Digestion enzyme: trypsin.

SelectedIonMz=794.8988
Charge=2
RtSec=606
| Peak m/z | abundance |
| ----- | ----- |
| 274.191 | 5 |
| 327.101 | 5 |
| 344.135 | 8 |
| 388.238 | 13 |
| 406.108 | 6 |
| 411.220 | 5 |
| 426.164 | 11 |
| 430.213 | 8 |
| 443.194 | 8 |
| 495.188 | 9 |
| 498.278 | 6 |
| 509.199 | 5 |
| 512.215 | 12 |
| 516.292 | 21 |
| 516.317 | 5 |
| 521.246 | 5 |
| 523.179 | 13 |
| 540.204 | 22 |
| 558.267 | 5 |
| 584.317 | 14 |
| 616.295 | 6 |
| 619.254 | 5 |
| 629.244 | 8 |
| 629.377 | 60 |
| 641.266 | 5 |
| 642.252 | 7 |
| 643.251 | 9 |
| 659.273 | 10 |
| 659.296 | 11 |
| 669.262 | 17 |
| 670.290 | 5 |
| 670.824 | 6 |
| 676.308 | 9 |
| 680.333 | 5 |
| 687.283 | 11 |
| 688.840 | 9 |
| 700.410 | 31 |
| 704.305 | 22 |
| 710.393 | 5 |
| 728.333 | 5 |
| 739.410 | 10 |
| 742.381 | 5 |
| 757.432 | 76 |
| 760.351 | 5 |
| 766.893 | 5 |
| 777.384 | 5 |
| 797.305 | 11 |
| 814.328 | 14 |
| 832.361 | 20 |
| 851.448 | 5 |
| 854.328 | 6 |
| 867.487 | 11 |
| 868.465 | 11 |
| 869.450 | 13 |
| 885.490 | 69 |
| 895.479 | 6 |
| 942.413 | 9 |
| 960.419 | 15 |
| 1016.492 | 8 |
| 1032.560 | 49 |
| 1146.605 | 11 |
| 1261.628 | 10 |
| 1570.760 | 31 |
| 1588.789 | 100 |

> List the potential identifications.
* GGVNDNFQGALQNVR [99%]

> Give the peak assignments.
y2: 274.19
y4: 516.29
y5: 629.38
y6: 700.41
y7: 757.43
y8: 885.49
y9: 1032.56
y10: 1146.61
y11: 1261.63
b5: 443.19
b7: 704.31
b8: 832.36
b10: 960.42
y4-H2O: 498.28
y8-NH3: 868.47
b5-NH3: 426.16
b6-NH3: 540.20
b7-NH3: 687.28
b10-H2O: 942.41
a7: 676.31
parent: 1588.79

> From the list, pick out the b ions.
b5, b7, b8 and b10.

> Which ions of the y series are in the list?
y2, y4, y5, y6, y7, y8, y9, y10 and y11.